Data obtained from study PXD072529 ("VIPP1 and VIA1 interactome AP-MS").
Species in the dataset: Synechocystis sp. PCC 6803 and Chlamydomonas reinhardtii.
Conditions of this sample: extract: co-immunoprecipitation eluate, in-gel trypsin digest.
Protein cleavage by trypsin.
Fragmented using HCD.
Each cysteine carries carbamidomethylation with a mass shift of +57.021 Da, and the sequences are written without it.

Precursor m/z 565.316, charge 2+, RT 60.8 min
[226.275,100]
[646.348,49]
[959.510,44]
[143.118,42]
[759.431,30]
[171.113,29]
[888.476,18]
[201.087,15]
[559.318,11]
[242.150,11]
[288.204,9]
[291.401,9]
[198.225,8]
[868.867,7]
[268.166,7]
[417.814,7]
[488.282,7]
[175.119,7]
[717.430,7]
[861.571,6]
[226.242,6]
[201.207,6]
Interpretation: AVAELSAAELR
Est. probability: 0.99
Chemical formula: C48H84N14O17; Calculated mass: 1128.6139 Da; Matched intensity: 63%; Bonds covered: 8 of 10; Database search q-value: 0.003; Precursor neutral mass: 1128.617 Da
Peak assignments:
[226.275,100] = none
[646.348,49] = y6
[959.510,44] = y9
[143.118,42] = a2
[759.431,30] = y7
[171.113,29] = b2
[888.476,18] = y8
[201.087,15] = AE internal
[559.318,11] = y5
[242.150,11] = b3
[288.204,9] = y2
[291.401,9] = none
[198.225,8] = none
[868.867,7] = none
[268.166,7] = none
[417.814,7] = none
[488.282,7] = y4
[175.119,7] = y1
[717.430,7] = none
[861.571,6] = none
[226.242,6] = none
[201.207,6] = none